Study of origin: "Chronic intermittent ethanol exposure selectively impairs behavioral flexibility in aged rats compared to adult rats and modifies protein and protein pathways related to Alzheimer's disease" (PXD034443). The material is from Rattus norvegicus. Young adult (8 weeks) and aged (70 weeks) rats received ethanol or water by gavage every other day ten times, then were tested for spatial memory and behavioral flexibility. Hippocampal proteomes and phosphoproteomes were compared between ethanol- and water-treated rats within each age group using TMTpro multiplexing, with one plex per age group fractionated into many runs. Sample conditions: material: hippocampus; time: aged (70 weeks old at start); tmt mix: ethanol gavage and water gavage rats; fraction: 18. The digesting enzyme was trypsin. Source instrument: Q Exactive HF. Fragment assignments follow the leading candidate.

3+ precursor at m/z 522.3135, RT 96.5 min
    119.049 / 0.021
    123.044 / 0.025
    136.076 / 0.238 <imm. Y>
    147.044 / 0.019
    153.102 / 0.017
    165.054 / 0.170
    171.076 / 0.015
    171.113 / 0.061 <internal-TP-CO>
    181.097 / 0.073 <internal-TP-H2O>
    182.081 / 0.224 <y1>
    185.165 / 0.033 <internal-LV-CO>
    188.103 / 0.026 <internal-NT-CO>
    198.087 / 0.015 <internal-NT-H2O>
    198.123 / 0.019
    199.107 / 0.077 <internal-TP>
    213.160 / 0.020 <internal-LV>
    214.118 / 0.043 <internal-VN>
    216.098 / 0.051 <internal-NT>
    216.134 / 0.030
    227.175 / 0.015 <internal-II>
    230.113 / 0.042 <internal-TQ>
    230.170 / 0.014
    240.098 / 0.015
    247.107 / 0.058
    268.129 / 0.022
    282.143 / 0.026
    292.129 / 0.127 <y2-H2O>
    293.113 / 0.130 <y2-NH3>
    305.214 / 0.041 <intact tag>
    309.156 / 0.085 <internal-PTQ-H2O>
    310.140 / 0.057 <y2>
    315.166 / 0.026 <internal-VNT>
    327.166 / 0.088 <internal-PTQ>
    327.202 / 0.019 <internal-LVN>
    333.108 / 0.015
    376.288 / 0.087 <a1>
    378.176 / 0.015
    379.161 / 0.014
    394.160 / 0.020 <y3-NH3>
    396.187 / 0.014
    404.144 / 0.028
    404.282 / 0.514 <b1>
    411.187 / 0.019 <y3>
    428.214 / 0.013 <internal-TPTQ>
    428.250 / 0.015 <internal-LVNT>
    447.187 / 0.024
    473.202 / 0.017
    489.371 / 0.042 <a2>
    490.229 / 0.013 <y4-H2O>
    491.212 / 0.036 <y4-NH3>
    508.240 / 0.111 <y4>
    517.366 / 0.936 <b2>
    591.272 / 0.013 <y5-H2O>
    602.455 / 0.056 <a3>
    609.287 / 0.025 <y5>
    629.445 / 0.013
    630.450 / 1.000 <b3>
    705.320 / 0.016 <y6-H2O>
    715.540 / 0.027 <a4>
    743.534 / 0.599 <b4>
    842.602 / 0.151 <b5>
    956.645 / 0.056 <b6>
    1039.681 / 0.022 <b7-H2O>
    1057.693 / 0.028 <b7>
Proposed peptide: (+304.21)-VIILVNTPTQY (99%)
Molecular formula: C67[13C]7H122N14[15N]2O20
Explained intensity: 90%
Cleavages seen: 10 of 10
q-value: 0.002
Peptide ends: one end was not made by the enzyme
Order not fixed by the main ion series: none